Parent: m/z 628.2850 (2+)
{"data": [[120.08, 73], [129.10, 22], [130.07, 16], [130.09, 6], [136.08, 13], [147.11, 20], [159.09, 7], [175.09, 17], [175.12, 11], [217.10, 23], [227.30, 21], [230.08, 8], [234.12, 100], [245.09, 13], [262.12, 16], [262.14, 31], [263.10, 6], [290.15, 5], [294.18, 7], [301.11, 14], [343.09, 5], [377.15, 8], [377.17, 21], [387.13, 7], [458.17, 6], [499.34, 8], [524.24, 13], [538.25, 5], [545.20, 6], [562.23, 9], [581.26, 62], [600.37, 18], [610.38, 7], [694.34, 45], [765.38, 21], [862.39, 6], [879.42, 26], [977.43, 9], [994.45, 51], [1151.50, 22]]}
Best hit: NFDNALGFDDK (99%)
Modifications: none; Calculated mass: 1254.5517 Da; Precursor error: +3.0 ppm; Explained intensity: 75%; Backbone bonds with an ion: 9 of 10; Residues whose order the peaks leave open: N1-F2
Annotation: 120.08: imm. F | 129.10: y1-H2O | 130.09: y1-NH3 | 147.11: y1 | 230.08: int(DN) | 234.12: a2 | 245.09: b2-NH3 | 262.12: b2 | 262.14: y2 | 263.10: int(FD) | 301.11: int(DNA) | 377.15: b3 | 377.17: y3 | 524.24: y4 | 545.20: b5-NH3 | 562.23: b5 | 581.26: y5 | 694.34: y6 | 765.38: y7 | 862.39: y8-NH3 | 879.42: y8 | 977.43: y9-NH3 | 994.45: y9

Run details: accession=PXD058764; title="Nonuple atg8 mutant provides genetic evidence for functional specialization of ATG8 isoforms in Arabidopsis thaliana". Derived from Arabidopsis thaliana. Sample details: strain: Col-0; material: seedlings, 7-day-old; extract: streptavidin pull-down of biotinylated proteins, on-bead trypsin digest. Proteolytic enzyme: trypsin. Run on Orbitrap Exploris 480, fragmented with HCD.